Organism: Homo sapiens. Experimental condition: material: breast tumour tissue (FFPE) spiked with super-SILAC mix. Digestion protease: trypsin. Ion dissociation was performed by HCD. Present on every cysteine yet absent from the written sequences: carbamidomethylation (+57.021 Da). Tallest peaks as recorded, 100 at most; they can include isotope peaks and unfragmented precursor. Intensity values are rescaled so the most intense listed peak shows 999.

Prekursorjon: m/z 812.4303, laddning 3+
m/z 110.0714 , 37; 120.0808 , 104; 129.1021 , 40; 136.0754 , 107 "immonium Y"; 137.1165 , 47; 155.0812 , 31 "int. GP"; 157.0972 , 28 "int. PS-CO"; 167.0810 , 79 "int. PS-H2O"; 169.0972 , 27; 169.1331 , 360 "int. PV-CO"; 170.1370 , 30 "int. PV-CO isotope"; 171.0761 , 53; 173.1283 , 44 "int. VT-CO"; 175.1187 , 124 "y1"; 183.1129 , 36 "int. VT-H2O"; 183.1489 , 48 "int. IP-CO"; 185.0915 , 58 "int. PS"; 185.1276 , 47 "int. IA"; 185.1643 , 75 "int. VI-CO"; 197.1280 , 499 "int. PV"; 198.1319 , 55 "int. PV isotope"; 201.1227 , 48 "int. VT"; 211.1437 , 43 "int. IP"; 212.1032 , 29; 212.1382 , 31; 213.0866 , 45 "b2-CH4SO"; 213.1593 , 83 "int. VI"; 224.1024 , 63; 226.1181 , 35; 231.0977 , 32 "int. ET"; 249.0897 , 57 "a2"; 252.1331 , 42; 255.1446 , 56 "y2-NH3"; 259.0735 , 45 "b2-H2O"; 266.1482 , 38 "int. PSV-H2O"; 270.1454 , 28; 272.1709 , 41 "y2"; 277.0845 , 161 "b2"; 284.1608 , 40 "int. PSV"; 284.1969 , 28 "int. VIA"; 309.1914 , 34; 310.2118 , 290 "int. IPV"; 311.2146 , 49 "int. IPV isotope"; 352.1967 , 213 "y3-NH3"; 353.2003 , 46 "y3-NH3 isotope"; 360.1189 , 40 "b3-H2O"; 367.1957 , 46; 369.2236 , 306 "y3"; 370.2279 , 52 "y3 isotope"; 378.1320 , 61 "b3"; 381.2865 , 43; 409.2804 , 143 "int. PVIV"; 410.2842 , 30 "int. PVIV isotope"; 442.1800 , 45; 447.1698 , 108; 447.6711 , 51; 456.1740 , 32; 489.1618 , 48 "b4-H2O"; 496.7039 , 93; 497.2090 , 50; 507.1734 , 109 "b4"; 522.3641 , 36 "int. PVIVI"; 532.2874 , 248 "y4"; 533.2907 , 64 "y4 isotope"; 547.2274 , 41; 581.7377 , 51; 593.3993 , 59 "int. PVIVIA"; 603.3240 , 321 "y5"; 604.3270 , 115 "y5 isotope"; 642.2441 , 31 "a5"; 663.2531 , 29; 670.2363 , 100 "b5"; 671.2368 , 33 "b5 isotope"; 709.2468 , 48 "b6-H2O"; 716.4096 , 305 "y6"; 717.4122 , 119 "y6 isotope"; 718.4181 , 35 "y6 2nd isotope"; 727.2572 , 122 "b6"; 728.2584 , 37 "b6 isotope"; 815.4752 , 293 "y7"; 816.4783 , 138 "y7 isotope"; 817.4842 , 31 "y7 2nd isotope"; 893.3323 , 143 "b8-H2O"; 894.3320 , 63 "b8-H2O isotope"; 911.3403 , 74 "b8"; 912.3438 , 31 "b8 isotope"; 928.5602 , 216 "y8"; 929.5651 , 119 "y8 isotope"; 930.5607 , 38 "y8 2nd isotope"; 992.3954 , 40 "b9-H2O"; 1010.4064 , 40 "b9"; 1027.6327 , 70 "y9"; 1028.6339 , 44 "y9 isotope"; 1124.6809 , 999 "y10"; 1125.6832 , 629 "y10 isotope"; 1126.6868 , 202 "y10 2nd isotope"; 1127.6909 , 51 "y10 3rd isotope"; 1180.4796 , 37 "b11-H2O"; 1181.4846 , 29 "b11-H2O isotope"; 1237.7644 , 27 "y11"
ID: M[+15.9949]ETEYGPSVTSIPVIVIAYPPR (99%)
PTMs: oxidation on M1
Chemical formula: C111H175N25O34S
Monoisotopic mass: 2434.2454 Da
Precursor error: +9.7 ppm
Matched intensity: 88%
Species: Homo sapiens
Precursor neutral mass: 2434.269 Da